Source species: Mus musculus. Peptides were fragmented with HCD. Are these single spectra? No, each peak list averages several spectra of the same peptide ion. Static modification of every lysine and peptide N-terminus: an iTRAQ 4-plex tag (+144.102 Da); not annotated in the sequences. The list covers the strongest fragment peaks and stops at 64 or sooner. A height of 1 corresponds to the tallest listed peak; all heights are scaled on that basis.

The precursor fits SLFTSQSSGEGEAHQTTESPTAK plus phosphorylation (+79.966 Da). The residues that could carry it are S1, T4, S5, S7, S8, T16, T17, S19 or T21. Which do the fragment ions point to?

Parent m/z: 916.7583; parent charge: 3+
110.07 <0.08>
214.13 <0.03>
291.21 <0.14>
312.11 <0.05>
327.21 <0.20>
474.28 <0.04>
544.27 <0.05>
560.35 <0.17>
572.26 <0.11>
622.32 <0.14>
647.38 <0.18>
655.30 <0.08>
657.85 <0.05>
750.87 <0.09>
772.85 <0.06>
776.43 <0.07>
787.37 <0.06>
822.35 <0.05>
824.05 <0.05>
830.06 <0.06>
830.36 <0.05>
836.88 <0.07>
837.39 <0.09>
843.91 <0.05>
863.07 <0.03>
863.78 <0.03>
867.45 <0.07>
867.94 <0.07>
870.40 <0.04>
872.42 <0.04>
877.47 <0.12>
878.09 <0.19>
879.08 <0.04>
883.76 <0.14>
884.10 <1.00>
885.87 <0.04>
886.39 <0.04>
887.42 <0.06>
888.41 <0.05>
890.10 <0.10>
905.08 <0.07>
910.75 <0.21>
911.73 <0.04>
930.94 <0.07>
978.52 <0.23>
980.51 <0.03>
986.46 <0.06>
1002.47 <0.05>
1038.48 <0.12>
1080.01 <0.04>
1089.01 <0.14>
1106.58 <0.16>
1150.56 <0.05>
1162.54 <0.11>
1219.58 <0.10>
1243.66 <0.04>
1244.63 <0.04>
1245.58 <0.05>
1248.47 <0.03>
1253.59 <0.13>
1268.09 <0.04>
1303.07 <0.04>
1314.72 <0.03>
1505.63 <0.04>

The site is S1, that is, S[+79.9663]LFTSQSSGEGEAHQTTESPTAK. For b3+ at 572.26, y20++ at 1089.01 and y21++ at 1162.54, S1 gives a match and placement on T4 gives none. What is seen for b3+ at 572.26, y19++ at 1038.48 and y20++ at 1089.01 fits S1 and does not fit S5. The observation of b3+ at 572.26, y19++ at 1038.48 and y20++ at 1089.01 is consistent with S1 and inconsistent with S7.

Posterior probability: 99%
Assignments: 110.07 = immonium H | 291.21 = y1+ | 312.11 = b1+ | 327.21 = b2-H3PO4+ | 474.28 = b3-H3PO4+ | 544.27 = a3+ | 560.35 = y4+ | 572.26 = b3+ | 622.32 = y10++ | 647.38 = y5+ | 655.30 = b4-H2O+ | 657.85 = y11++ | 750.87 = y13++ | 772.85 = b14-H3PO4++ | 776.43 = y6+ | 836.88 = b15-H3PO4++ | 837.39 = b15-H3PO4++ isotope | 843.91 = y15++ | 870.40 = b6-H2O+ | 877.47 = y7+ | 884.10 = p-H3PO4+++ | 885.87 = b15++ | 887.42 = y16++ | 888.41 = b6+ | 910.75 = p-H2O+++ | 930.94 = y17++ | 978.52 = y8+ | 986.46 = y18-NH3++ | 1002.47 = b18-H3PO4++ | 1038.48 = y19++ | 1080.01 = y20-H2O++ | 1089.01 = y20++ | 1106.58 = y9+ | 1150.56 = b10-H3PO4+ | 1162.54 = y21++ | 1243.66 = y10+ | 1505.63 = b13+